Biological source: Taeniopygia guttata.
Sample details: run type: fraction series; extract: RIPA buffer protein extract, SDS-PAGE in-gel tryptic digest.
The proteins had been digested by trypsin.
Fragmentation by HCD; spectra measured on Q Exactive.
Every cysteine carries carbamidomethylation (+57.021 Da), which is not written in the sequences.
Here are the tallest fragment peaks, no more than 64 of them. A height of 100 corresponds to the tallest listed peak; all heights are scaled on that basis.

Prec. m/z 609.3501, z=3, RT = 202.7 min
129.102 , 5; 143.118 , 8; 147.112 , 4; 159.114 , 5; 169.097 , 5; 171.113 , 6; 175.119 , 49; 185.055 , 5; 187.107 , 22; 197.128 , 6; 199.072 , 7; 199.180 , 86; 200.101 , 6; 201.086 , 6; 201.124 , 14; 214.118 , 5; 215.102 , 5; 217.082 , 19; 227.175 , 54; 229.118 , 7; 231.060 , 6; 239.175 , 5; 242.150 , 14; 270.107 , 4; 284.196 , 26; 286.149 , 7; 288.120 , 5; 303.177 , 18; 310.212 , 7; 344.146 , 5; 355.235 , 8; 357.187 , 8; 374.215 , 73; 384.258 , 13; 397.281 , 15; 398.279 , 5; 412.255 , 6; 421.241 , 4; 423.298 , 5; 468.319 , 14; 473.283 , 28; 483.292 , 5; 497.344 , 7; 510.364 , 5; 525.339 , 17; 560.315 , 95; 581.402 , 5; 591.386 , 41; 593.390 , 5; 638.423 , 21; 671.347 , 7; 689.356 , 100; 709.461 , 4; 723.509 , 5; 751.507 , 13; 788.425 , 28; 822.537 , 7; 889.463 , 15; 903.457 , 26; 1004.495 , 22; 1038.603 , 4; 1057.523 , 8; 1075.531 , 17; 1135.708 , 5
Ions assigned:
y1 +R 175.119
y2 +Q 303.177
y3 +A 374.215
y4 +V 473.283
y5 +S 560.315
y6 +Q[+0.9840] 689.356
y7 +V 788.425
y8 +D 903.457
y9 +T 1004.495
y10 +A 1075.531
b2 +LL 227.175
b4 +LG 397.281
b5 +L 510.364
b6 +A 581.402
b7 +G 638.423
b8 +L 751.507
b9 +A 822.537
y2-NH3 286.149
y3-NH3 357.187
y6-H2O 671.347
y10-H2O 1057.523
a2 199.180
a8 723.509
LG-CO internal 143.118
SV-CO internal 159.114
SV-H2O internal 169.097
LG internal 171.113
SV internal 187.107
TD-H2O internal 199.072
AQ internal 200.101
VQ[+0.9840]-CO internal 201.124
DV internal 215.102
TD internal 217.082
VQ[+0.9840] internal 229.118
GLA internal 242.150
ATD-H2O internal 270.107
LLG internal 284.196
ATD internal 288.120
DVQ[+0.9840] internal 344.146
LGLA internal 355.235
Likeliest peptide: LLLGLAGLATDVQ[+0.9840]SVAQR (99%)
Modified residues: deamidation on Q13
Theoretical neutral mass: 1825.0309 Da
Cleavages seen: 15 of 17
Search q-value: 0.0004
Precursor neutral mass: 1825.028 Da